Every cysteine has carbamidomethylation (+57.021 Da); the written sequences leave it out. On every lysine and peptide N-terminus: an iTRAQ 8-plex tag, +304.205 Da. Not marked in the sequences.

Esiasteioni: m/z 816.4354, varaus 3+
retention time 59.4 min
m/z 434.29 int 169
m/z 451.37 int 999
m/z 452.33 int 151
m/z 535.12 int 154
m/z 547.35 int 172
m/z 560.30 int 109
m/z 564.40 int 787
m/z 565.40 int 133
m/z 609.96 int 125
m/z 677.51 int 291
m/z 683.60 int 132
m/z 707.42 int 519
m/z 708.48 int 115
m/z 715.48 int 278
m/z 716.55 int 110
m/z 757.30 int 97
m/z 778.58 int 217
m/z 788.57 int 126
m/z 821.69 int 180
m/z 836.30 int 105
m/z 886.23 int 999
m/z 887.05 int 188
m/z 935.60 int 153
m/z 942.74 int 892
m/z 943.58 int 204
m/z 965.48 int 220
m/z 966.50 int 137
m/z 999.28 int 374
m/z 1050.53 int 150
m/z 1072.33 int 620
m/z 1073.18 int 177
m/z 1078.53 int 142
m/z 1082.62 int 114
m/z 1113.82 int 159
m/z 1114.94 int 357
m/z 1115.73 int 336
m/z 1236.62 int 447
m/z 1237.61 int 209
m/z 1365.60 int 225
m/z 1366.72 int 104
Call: EICVPM[+15.9949]SVEFEELLK
Est. probability: 0.90
Alternatives: EICVP[+15.9949]MSVEFEELLK (0.05)
Elemental formula: C95[13C]14H179N23[15N]2O33S2 | Precursor error: -4.3 ppm | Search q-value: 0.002 | Observed mass: 2446.284 Da | Cleavage: one end was not made by the enzyme | Order not shown by the fragments: V4-M6, S7-V8
Marked peaks for the first candidate:
m/z 434.29 int 169 annotation b_1+
m/z 451.37 int 999 annotation y_1+
m/z 452.33 int 151 annotation y_1+ isotope
m/z 535.12 int 154 annotation ?
m/z 547.35 int 172 annotation b_2+
m/z 560.30 int 109 annotation b_7-H2O++
m/z 564.40 int 787 annotation y_2+
m/z 565.40 int 133 annotation y_2+ isotope
m/z 609.96 int 125 annotation b_8-H2O++
m/z 677.51 int 291 annotation y_3+
m/z 683.60 int 132 annotation b_9++
m/z 707.42 int 519 annotation b_3+
m/z 708.48 int 115 annotation b_3+ isotope
m/z 715.48 int 278 annotation ?
m/z 716.55 int 110 annotation ?
m/z 757.30 int 97 annotation b_10++
m/z 778.58 int 217 annotation ?
m/z 788.57 int 126 annotation y_4-H2O+
m/z 821.69 int 180 annotation y_11++ or b_11++
m/z 836.30 int 105 annotation ?
m/z 886.23 int 999 annotation b_12++
m/z 887.05 int 188 annotation ?
m/z 935.60 int 153 annotation y_5+
m/z 942.74 int 892 annotation b_13++
m/z 943.58 int 204 annotation ?
m/z 965.48 int 220 annotation ?
m/z 966.50 int 137 annotation ?
m/z 999.28 int 374 annotation b_14++
m/z 1050.53 int 150 annotation b_6+
m/z 1072.33 int 620 annotation ?
m/z 1073.18 int 177 annotation ?
m/z 1078.53 int 142 annotation ?
m/z 1082.62 int 114 annotation y_6+
m/z 1113.82 int 159 annotation ?
m/z 1114.94 int 357 annotation ?
m/z 1115.73 int 336 annotation ?
m/z 1236.62 int 447 annotation b_8+
m/z 1237.61 int 209 annotation b_8+ isotope
m/z 1365.60 int 225 annotation b_9+
m/z 1366.72 int 104 annotation b_9+ isotope

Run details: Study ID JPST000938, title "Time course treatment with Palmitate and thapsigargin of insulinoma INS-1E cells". Species sampled: Rattus rattus. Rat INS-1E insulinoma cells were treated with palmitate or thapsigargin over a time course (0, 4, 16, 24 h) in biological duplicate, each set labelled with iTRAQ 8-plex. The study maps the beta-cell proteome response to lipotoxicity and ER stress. Sample details: material: INS-1E insulinoma cells; strain: INS-1E. Digest: trypsin. The mass spectrometer used was LTQ Orbitrap Velos, with CID as the fragmentation method. MS2 resolution: low (0.5 m/z tolerance).